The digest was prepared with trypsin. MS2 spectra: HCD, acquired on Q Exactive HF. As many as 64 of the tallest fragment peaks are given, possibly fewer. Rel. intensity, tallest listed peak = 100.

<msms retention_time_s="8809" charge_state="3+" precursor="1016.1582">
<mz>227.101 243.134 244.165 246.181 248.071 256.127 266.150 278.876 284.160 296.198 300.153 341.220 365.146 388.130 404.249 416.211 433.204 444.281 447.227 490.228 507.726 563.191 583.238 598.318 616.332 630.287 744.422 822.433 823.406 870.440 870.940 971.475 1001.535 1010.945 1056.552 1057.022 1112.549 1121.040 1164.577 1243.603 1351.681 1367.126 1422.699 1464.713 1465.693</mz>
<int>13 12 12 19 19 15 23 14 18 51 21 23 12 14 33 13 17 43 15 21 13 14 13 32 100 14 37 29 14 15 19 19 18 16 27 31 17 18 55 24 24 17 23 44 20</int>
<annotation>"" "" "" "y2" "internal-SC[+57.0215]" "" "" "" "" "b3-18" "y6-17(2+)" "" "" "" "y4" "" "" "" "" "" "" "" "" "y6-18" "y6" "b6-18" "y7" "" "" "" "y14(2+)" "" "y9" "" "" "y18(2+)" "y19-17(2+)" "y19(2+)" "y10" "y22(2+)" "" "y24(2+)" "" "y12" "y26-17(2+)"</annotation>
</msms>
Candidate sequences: {"VTISC[+57.0215]SASQGISN[+0.9840]YLNWYQ[+0.9840]QKPDGTVK": 0.20, "VTISC[+57.0215]SASQGISN[+0.9840]YLNWYQQ[+0.9840]KPDGTVK": 0.20, "VTISC[+57.0215]SASQ[+0.9840]GISNYLNWYQ[+0.9840]QKPDGTVK": 0.15, "VTISC[+57.0215]SASQ[+0.9840]GISNYLNWYQQ[+0.9840]KPDGTVK": 0.15}
Positional isomers that this scan does not fully resolve.